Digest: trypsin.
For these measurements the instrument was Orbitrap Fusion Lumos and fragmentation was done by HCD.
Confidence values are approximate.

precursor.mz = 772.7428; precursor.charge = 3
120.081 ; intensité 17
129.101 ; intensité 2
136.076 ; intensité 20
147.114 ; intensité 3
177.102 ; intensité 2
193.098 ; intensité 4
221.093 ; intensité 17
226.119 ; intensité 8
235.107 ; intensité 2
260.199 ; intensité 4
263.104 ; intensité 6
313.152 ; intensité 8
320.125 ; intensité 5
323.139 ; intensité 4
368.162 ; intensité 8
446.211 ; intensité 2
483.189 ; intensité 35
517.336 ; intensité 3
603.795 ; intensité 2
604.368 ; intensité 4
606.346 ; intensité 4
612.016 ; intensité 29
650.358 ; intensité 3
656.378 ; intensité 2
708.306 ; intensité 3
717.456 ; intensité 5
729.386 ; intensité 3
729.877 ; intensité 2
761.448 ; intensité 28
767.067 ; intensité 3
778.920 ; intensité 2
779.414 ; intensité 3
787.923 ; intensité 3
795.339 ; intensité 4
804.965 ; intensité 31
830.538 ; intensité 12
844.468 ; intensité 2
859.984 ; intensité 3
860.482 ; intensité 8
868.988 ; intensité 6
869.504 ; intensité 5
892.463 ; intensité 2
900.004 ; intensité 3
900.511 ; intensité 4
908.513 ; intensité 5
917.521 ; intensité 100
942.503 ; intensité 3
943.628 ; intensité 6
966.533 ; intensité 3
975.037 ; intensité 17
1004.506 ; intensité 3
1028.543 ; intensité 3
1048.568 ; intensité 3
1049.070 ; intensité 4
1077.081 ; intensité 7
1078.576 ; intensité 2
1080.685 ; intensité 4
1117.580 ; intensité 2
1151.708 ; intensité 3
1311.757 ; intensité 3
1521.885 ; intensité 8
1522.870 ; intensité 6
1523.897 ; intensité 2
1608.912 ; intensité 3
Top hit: YGFDPQSPLC[Carbamidomethyl]AHIILSGTVIK
P(correct): 0.99
Elemental formula: C106H166N26O30S | Monoisotopic mass: 2315.1984 Da | Precursor error: +3.5 ppm | Intensity explained: 82% | Bonds covered: 17 of 20 | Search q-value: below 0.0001 | Precursor neutral mass: 2315.207 Da | Residues the ladder does not order: P8-L9, G17-V19
Interpreted peaks:
120.081 ; intensité 17 immonium F
129.101 ; intensité 2 y1-H2O
136.076 ; intensité 20 immonium Y
147.114 ; intensité 3 y1
177.102 ; intensité 2 unknown
193.098 ; intensité 4 a2
221.093 ; intensité 17 b2
226.119 ; intensité 8 int PQ
235.107 ; intensité 2 int FD-CO
260.199 ; intensité 4 y2
263.104 ; intensité 6 int FD
313.152 ; intensité 8 int PQS
320.125 ; intensité 5 int GFD
323.139 ; intensité 4 unknown
368.162 ; intensité 8 b3
446.211 ; intensité 2 unknown
483.189 ; intensité 35 b4
517.336 ; intensité 3 y5
603.795 ; intensité 2 unknown
604.368 ; intensité 4 y6
606.346 ; intensité 4 unknown
612.016 ; intensité 29 unknown
650.358 ; intensité 3 y18^3+
656.378 ; intensité 2 y12^2+
708.306 ; intensité 3 b6
717.456 ; intensité 5 y7
729.386 ; intensité 3 unknown
729.877 ; intensité 2 unknown
761.448 ; intensité 28 y14^2+
767.067 ; intensité 3 parent-NH3^3+
778.920 ; intensité 2 unknown
779.414 ; intensité 3 unknown
787.923 ; intensité 3 unknown
795.339 ; intensité 4 b7
804.965 ; intensité 31 y15^2+
830.538 ; intensité 12 y8
844.468 ; intensité 2 unknown
859.984 ; intensité 3 y16-H2O^2+
860.482 ; intensité 8 y16-NH3^2+
868.988 ; intensité 6 y16^2+
869.504 ; intensité 5 unknown
892.463 ; intensité 2 unknown
900.004 ; intensité 3 unknown
900.511 ; intensité 4 unknown
908.513 ; intensité 5 y17-H2O^2+
917.521 ; intensité 100 y17^2+
942.503 ; intensité 3 unknown
943.628 ; intensité 6 y9
966.533 ; intensité 3 y18-NH3^2+
975.037 ; intensité 17 y18^2+
1004.506 ; intensité 3 unknown
1028.543 ; intensité 3 unknown
1048.568 ; intensité 3 y19^2+
1049.070 ; intensité 4 y19^2+ M+1
1077.081 ; intensité 7 y20^2+
1078.576 ; intensité 2 unknown
1080.685 ; intensité 4 y10
1117.580 ; intensité 2 unknown
1151.708 ; intensité 3 y11
1311.757 ; intensité 3 y12
1521.885 ; intensité 8 y14
1522.870 ; intensité 6 unknown
1523.897 ; intensité 2 unknown
1608.912 ; intensité 3 y15